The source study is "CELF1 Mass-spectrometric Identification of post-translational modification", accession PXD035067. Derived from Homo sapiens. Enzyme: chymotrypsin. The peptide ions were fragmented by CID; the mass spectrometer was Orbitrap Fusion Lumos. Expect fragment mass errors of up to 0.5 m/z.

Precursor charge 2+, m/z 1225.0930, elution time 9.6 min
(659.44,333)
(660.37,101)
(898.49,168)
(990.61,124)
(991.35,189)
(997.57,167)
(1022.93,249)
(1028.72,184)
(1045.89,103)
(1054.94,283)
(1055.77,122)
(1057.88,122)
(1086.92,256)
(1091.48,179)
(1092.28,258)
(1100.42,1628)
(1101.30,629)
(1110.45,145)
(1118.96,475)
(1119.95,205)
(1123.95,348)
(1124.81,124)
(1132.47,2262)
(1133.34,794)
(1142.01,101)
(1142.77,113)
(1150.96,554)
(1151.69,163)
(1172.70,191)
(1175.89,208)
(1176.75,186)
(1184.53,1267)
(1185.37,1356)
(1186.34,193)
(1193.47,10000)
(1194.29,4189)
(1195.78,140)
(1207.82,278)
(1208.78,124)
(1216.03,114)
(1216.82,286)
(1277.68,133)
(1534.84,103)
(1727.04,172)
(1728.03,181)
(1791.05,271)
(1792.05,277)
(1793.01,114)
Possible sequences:
- ADTQKDKEQKRM(+15.99)AQQLQQQM	0.70
- ADTQKDKEQKRMAQQLQQQM(+15.99)	0.15
Precursor neutral mass: 2448.171 Da
Explained peaks for the leading candidate:
y14	1791.05
y18²⁺	1132.47
b6	659.44
b18²⁺	1086.92
b19²⁺	1150.96
b6 isotope	660.37
y14 isotope	1792.05